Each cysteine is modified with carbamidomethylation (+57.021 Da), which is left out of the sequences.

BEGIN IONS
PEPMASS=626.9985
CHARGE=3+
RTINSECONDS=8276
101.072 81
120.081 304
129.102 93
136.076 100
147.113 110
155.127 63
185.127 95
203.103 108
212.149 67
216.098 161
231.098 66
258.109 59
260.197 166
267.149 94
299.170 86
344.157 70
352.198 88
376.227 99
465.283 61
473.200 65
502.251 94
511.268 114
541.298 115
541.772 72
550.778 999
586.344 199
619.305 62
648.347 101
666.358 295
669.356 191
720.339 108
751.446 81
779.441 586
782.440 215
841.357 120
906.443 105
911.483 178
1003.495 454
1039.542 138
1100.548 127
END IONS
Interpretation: TLHLSNIPPSVSEEDLK - 99%
Modified residues: none; Molecular formula: C82H135N21O29; Bonds covered: 9 of 16; Source protein: Polypyrimidine tract-binding protein 1 (PTBP1, P26599); Residues: 481-497; Organism: Homo sapiens; Precursor neutral mass: 1877.974 Da
Peak assignments: {"y1-18": 129.102, "y1": 147.113, "y2": 260.197, "b3": 352.198, "b4": 465.283, "y9(2+)": 502.251, "y10-18(2+)": 541.772, "y10(2+)": 550.778, "b6-18": 648.347, "b6": 666.358, "y6": 720.339, "a7": 751.446, "b7": 779.441, "y8": 906.443, "y9": 1003.495, "y10": 1100.548}

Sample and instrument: Sample organism: Homo sapiens. Recorded for this sample: material: cells; strain: 143B.TK- and its rho0 derivative (mixed); method: SILAC labelling, Q Exactive; silac mix: rho0 cells versus parental 143B.TK- cells. How were the ions fragmented? By HCD.